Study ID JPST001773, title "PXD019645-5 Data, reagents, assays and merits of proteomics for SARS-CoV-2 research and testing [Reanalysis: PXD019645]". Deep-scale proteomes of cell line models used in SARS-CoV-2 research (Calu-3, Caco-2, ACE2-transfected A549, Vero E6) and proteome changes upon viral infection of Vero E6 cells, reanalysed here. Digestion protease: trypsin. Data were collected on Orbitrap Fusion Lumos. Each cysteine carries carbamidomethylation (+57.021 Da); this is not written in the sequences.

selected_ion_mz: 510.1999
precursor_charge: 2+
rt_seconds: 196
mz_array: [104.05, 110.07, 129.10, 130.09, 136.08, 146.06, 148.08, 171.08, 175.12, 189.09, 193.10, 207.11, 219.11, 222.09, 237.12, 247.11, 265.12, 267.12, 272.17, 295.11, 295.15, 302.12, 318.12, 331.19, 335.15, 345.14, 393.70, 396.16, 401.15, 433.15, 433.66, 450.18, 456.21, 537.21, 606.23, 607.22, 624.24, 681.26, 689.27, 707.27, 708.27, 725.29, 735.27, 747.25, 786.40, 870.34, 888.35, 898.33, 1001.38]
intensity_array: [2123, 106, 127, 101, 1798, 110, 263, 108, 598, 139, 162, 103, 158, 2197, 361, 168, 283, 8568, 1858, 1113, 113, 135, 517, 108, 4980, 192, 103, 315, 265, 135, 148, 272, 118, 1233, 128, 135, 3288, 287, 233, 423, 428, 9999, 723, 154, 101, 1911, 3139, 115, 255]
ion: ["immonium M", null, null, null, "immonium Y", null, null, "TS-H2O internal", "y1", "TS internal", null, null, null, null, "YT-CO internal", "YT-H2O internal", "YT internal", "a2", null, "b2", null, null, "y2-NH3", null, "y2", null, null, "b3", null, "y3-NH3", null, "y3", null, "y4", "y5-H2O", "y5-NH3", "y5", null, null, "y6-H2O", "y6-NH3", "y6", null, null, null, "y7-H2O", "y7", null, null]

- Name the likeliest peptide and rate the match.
  MYTSSDCR (very strong)